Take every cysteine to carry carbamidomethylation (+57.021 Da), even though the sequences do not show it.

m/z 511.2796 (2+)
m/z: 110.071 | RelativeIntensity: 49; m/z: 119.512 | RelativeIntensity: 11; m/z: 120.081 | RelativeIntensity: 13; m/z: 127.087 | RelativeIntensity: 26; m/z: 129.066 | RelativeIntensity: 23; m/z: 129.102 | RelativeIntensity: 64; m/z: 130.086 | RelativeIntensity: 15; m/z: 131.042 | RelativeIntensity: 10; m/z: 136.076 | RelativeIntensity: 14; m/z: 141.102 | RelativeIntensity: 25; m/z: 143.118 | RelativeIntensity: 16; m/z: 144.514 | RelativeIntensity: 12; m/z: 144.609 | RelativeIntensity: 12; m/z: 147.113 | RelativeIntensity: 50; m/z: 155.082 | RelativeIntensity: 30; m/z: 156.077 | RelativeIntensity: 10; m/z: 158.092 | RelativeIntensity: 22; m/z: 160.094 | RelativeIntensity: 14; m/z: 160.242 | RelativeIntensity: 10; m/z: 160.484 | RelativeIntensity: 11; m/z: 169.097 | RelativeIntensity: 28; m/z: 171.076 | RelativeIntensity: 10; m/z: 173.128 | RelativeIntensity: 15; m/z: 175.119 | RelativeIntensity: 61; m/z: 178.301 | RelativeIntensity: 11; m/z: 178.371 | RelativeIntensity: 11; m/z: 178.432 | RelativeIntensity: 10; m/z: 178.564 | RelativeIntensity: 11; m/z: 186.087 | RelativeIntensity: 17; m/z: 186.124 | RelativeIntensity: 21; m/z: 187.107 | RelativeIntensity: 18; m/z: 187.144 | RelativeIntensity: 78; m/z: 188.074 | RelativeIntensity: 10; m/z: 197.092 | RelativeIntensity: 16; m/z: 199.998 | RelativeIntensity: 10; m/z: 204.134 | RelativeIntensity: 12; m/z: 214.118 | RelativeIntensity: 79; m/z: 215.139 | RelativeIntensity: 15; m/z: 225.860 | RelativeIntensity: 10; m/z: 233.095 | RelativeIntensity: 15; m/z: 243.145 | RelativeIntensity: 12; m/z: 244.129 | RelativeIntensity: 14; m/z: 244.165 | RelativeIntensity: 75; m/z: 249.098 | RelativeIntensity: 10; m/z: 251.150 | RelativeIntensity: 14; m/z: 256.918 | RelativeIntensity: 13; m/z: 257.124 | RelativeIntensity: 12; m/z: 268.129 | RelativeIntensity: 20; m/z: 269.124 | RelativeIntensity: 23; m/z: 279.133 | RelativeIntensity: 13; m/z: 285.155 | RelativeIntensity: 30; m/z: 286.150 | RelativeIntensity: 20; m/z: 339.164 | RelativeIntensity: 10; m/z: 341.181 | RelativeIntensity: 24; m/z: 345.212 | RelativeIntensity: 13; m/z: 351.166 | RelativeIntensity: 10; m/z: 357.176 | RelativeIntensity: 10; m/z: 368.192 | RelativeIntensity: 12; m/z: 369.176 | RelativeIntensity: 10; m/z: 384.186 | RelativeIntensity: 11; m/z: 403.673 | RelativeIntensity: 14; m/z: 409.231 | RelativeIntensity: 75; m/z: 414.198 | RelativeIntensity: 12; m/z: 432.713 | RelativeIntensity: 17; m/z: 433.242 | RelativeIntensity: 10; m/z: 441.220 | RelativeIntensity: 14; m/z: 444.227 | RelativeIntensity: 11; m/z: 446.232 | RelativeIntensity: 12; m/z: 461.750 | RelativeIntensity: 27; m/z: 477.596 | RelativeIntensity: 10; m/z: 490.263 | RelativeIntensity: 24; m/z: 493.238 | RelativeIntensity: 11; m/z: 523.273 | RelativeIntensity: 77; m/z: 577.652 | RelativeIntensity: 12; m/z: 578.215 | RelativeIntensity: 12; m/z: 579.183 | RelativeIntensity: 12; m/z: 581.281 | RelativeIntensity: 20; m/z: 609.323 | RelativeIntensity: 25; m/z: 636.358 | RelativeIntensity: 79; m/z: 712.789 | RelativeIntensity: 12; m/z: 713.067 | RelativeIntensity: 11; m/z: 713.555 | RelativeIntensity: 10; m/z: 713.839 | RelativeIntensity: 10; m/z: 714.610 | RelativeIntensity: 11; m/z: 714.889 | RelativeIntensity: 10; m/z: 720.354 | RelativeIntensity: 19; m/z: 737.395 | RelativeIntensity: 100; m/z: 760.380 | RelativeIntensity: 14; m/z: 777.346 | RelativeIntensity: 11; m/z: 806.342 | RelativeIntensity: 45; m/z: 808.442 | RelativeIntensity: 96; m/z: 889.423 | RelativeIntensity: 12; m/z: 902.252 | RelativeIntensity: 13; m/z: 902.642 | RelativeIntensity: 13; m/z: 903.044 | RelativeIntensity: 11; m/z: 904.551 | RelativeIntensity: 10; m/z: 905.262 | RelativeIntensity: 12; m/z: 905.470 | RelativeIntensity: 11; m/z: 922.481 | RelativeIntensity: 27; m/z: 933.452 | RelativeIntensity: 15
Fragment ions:
110.071,Imm-H
158.092,y1-NH3
175.119,y1
186.124,a2
197.092,b2-NH3
214.118,b2
268.129,b3-NH3
285.155,b3
368.192,b4-H2O
369.176,b4-NH3
409.231,y3
461.750,y8++
523.273,y4
636.358,y5
808.442,y7
922.481,y8
Putative peptide: VNATLNPHR
Assignment confidence: very high
PTMs: none
Monoisotopic mass: 1020.5465 Da
Mass error: -1.8 ppm
Explained intensity: 32%
Protein: DNA-directed RNA polymerase subunit (A0A0F7SHN3)
Residues: 974-982
Protein's organism: Phaffia rhodozyma

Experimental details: Species: Phaffia rhodozyma. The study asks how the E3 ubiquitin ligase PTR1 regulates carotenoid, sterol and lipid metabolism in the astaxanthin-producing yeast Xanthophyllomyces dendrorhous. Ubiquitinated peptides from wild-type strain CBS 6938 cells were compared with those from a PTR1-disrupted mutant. Experimental condition: strain: CBS 6938; material: cells; time: 12 h culture; extract: K-ε-GG ubiquitin remnant peptide enrichment. Digestion enzyme: trypsin. The mass spectrometer used was Q Exactive HF-X, with HCD as the fragmentation method.